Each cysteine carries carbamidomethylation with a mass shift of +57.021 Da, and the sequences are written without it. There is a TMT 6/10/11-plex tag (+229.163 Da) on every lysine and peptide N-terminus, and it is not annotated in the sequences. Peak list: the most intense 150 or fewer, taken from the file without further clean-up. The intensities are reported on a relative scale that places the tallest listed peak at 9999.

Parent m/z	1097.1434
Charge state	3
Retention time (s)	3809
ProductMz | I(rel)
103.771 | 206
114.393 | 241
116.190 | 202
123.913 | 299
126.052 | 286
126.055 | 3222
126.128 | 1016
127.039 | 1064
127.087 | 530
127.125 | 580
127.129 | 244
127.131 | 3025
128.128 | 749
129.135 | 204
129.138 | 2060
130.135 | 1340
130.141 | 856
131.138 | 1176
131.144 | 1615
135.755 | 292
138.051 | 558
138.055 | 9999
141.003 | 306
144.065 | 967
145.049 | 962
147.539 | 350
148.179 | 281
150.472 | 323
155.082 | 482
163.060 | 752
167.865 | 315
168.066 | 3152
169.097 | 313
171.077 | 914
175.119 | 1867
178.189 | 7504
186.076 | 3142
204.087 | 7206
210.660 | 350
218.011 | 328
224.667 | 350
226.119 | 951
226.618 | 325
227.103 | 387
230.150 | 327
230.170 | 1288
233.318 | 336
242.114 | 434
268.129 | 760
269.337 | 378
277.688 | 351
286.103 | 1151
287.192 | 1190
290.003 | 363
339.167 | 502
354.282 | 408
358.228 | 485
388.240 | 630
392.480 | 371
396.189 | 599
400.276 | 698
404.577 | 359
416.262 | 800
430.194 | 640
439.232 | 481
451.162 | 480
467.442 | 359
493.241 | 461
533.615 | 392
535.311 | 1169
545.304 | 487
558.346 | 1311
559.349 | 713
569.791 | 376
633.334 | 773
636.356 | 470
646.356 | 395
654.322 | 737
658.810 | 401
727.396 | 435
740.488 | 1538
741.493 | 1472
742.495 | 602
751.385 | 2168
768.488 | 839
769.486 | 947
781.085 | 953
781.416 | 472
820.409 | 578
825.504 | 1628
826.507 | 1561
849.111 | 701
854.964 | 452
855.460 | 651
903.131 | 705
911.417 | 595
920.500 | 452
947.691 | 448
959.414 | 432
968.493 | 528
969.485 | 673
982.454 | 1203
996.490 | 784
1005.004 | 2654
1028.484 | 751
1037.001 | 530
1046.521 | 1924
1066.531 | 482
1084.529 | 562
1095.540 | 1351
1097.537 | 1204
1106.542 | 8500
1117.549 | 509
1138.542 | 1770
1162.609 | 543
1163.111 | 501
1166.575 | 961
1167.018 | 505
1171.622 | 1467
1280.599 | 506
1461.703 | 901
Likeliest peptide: GTFTDCALAN[Glycan:HexNAc2Hex5]M[Oxidation]TEQIR (confidence 0.90)
Formula: C129[13C]4H218N25[15N]O65S2
Precursor error: -0.4 ppm
Stretches of unproven order: Q14-I15
Annotation: 126.128 (tag reporter), 127.125 (tag reporter), 127.129 (tag reporter), 127.131 (tag reporter), 128.128 (tag reporter), 129.135 (tag reporter), 129.138 (tag reporter), 130.135 (tag reporter), 130.141 (tag reporter), 131.138 (tag reporter), 131.144 (tag reporter), 138.055 (oxonium HexNAc fragment), 144.065 (oxonium HexNAc fragment), 168.066 (oxonium HexNAc-2H2O), 175.119 (y_1), 186.076 (oxonium HexNAc-H2O), 204.087 (oxonium HexNAc), 230.170 (whole tag), 287.192 (b_1), 388.240 (b_2), 416.262 (y_3), 535.311 (b_3), 545.304 (y_4), 636.356 (b_4), 646.356 (y_5), 751.385 (b_5), 911.417 (b_6), 982.454 (b_7), 1037.001 (Y0²⁺), 1095.540 (b_8), 1138.542 (Y1²⁺), 1162.609 (y_10), 1166.575 (b_9), 1280.599 (b_10)

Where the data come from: Source species: Homo sapiens. Enzyme: trypsin. Precursors were fragmented using HCD; instrument: Q Exactive.